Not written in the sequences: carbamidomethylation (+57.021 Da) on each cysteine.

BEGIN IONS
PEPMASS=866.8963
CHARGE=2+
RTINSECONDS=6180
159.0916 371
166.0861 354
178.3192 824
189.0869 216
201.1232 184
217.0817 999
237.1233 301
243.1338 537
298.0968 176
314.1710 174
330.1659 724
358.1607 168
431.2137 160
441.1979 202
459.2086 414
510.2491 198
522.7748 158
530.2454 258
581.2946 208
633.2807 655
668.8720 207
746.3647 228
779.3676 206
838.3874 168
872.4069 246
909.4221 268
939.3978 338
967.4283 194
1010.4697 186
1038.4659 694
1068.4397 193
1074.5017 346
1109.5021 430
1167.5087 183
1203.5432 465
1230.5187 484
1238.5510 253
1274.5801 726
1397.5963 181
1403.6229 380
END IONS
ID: TDLEAENDVLHCVAF (99%)
Mods: only the fixed ones; Chemical formula: C74H113N19O27S; Share of listed intensity explained: 58%; Bond coverage: 10 of 14; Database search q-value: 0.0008; Protein: Alpha-2-macroglobulin (A2M, P01023); Order not fixed by the main ion series: T1-D2, N7-V9, H11-C12
Annotated peaks:
166.09: y1
189.09: a2
217.08: b2
237.12: y2
243.13: internal LE
298.10: internal HC
314.17: internal LEA
330.17: b3
358.16: internal DLE
431.21: a4
441.20: b4-H2O
459.21: b4
510.25: internal VLHC
530.25: b5
633.28: y5
746.36: y6
1074.50: y9
1203.54: y10
1274.58: y11
1397.60: b12
1403.62: y12

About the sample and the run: In terms of species, the sample is from Homo sapiens. Recorded for this sample: method: Orbitrap Fusion Lumos, chymotrypsin digest, EThcD. Protease used: chymotrypsin. The fragmentation method was HCD.